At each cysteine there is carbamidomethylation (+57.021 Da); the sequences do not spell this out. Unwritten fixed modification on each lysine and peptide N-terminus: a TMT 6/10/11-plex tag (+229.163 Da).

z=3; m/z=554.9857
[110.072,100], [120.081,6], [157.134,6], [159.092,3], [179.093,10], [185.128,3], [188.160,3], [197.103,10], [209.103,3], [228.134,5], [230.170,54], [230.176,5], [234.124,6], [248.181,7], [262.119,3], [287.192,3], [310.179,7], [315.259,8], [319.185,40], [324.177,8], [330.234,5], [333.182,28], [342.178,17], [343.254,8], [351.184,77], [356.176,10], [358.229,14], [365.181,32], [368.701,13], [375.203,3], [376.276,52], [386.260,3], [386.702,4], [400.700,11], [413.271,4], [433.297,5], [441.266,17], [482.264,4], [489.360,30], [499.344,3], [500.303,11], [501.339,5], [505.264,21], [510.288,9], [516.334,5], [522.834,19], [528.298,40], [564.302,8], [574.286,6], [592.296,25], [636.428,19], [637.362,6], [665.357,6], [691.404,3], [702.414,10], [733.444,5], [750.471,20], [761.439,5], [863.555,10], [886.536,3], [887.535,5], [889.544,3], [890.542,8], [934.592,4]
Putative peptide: GAM[Oxidation]SHALNFIK - 0.99
Formula: C69[13C]8H125N17[15N]2O19S
Calculated mass: 1661.9329 Da
Precursor mass error: +1.4 ppm
Share of listed intensity explained: 59%
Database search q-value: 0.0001
Protein: Villin-1 (VIL1, P09327)
Protein's organism: Homo sapiens
Precursor neutral mass: 1661.935 Da
Residues the ladder does not order: none
Assignments:
[110.072,100] Imm-H, [120.081,6] Imm-F, [157.134,6] int(AL-CO), [159.092,3] n/a, [179.093,10] n/a, [185.128,3] int(AL), [188.160,3] n/a, [197.103,10] n/a, [209.103,3] int(HA), [228.134,5] int(LN), [230.170,54] cleaved tag, [230.176,5] n/a, [234.124,6] int(NF-CO), [248.181,7] n/a, [262.119,3] int(NF), [287.192,3] b(1), [310.179,7] n/a, [315.259,8] n/a, [319.185,40] n/a, [324.177,8] n/a, [330.234,5] a(2), [333.182,28] n/a, [342.178,17] n/a, [343.254,8] n/a, [351.184,77] n/a, [356.176,10] b(5)-H2O^2, [358.229,14] b(2), [365.181,32] b(5)^2, [368.701,13] n/a, [375.203,3] int(LNF), [376.276,52] y(1), [386.260,3] n/a, [386.702,4] n/a, [400.700,11] b(6)^2, [413.271,4] n/a, [433.297,5] n/a, [441.266,17] b(3)-CH4SO, [482.264,4] n/a, [489.360,30] y(2), [499.344,3] n/a, [500.303,11] n/a, [501.339,5] n/a, [505.264,21] b(3), [510.288,9] n/a, [516.334,5] n/a, [522.834,19] n/a, [528.298,40] b(4)-CH4SO, [564.302,8] a(4), [574.286,6] b(4)-H2O, [592.296,25] b(4), [636.428,19] y(3), [637.362,6] n/a, [665.357,6] b(5)-CH4SO, [691.404,3] n/a, [702.414,10] n/a, [733.444,5] y(4)-NH3, [750.471,20] y(4), [761.439,5] n/a, [863.555,10] y(5), [886.536,3] n/a, [887.535,5] n/a, [889.544,3] n/a, [890.542,8] n/a, [934.592,4] y(6)

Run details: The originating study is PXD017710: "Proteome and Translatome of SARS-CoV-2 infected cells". In terms of species, the sample is from Homo sapiens. Protein digestion was performed with trypsin. Fragmentation by HCD; spectra measured on Q Exactive HF.